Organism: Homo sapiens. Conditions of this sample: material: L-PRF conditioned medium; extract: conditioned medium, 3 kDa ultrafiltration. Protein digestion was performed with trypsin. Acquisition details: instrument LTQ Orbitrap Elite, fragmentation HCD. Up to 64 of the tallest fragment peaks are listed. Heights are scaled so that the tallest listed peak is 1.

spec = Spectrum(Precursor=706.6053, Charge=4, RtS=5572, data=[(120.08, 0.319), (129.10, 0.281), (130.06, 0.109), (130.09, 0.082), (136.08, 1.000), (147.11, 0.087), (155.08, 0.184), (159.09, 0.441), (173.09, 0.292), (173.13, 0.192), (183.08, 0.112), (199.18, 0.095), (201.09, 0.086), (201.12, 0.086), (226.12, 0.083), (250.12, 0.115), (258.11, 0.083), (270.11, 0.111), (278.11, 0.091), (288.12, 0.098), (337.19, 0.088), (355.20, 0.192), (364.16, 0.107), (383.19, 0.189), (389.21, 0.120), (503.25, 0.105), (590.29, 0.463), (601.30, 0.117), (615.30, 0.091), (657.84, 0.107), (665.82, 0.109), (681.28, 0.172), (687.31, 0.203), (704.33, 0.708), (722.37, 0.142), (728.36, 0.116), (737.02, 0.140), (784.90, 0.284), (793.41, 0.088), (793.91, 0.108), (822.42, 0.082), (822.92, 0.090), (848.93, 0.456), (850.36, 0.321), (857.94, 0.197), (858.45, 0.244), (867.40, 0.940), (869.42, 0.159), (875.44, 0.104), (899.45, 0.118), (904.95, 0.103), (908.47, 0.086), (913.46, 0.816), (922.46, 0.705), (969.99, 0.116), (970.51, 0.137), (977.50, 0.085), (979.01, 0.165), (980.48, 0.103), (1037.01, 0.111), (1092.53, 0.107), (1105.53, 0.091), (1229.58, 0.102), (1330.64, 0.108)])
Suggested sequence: EASILTHDSSIRYLQEIYNSNNQK (99%)
Modifications: none
Calculated mass: 2822.3835 Da
Mass error: +3.0 ppm
Explained intensity: 69%
Bonds covered: 12 of 23
Species: Homo sapiens
Observed mass: 2822.392 Da
Explained peaks:
147.11 → y1 +K
389.21 → y3 +NQ
503.25 → y4 +N
590.29 → y5 +S
704.33 → y6 +N
867.40 → y7 +Y
980.48 → y8 +I
737.02 → y18^3
201.09 → b2 +EA
288.12 → b3 +S
793.91 → b14^2
857.94 → b15^2 +Q
922.46 → b16^2 +E
979.01 → b17^2 +I
129.10 → y1-H2O
130.09 → y1-NH3
687.31 → y6-NH3
850.36 → y7-NH3
183.08 → b2-H2O
270.11 → b3-H2O
383.19 → b4-H2O
728.36 → b13-H2O^2
784.90 → b14-H2O^2
848.93 → b15-H2O^2
913.46 → b16-H2O^2
1330.64 → b23-NH3^2
173.09 → a2
173.13 → internal-SI-CO
201.12 → internal-SI
258.11 → internal-QE
278.11 → internal-YN
136.08 → immonium Y
858.45 → b15^2 iso1